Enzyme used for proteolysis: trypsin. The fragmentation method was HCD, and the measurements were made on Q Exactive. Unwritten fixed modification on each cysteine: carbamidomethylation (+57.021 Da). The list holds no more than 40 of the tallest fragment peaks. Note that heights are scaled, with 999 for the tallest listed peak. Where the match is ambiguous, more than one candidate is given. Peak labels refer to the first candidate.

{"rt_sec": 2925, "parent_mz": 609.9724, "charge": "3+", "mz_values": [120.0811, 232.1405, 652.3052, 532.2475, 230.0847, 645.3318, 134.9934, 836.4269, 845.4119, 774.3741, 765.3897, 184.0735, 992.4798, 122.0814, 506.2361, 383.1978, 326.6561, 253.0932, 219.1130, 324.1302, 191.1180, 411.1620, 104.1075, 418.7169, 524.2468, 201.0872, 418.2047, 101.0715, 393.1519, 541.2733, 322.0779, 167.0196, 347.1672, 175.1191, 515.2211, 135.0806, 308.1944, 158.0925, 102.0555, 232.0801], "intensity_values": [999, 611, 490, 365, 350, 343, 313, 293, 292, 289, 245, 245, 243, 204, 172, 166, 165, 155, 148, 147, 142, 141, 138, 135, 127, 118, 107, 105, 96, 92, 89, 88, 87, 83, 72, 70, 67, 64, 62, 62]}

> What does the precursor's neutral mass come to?
Subtract 1.00728 from the m/z and multiply the result by 3: 1826.895 Da.

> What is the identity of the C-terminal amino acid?
Arginine, written R.

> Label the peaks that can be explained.
175.1191 y1 +R, 232.1405 y2 +G, 347.1672 y3 +D, 418.2047 y4 +A, 532.2475 y5 +N, 645.3318 y6 +L, 774.3741 y7 +E, 845.4119 y8 +A, 992.4798 y9 +F, 253.0932 b2 +DH, 324.1302 b3 +A, 411.1620 b4 +S, 524.2468 b5 +I, 652.3052 b6 +Q, 326.6561 b6^2, 765.3897 b7 +L, 383.1978 b7^2, 836.4269 b8 +A, 418.7169 b8^2, 158.0925 y1-NH3, 515.2211 y5-NH3, 393.1519 b4-H2O, 506.2361 b5-H2O, 191.1180 internal AF-CO, 201.0872 internal AE, 219.1130 internal AF, 101.0715 immonium Q, 102.0555 immonium E, 120.0811 immonium F

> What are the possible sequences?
{"DHASIQLAFAELNADGR": "very high"}